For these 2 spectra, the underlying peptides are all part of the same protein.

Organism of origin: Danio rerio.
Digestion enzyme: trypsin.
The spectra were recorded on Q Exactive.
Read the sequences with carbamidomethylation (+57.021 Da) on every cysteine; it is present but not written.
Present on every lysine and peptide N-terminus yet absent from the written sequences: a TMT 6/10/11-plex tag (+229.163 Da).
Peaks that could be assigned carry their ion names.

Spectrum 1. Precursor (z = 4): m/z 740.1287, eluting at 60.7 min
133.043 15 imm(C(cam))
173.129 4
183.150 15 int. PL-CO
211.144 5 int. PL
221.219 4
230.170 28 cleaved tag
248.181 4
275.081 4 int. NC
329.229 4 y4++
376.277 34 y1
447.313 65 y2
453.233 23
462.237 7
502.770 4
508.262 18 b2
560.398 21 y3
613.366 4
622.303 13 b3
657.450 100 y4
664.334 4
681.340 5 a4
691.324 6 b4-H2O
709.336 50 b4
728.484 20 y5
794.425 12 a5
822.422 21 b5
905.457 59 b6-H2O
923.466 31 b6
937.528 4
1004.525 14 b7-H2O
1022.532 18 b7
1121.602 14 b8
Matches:
1) YDNSLTVVSNASCTTNCLAPLAK: high

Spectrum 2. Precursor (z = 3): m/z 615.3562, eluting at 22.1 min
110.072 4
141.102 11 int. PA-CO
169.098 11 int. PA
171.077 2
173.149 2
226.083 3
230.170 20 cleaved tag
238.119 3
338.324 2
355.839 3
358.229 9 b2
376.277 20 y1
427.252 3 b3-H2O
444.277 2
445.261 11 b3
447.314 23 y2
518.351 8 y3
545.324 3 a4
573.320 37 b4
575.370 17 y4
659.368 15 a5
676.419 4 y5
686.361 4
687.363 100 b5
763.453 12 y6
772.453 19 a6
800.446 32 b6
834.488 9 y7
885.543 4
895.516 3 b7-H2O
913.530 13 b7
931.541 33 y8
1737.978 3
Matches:
1) GASQNIIPASTGAAK: high

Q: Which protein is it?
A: Glyceraldehyde-3-phosphate dehydrogenase (gapdh, Q5XJ10).

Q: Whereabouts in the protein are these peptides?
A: YDNSLTVVSNASCTTNCLAPLAK (138-160), GASQNIIPASTGAAK (199-213).

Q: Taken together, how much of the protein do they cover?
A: covered=38; length=333 residues; coverage=11%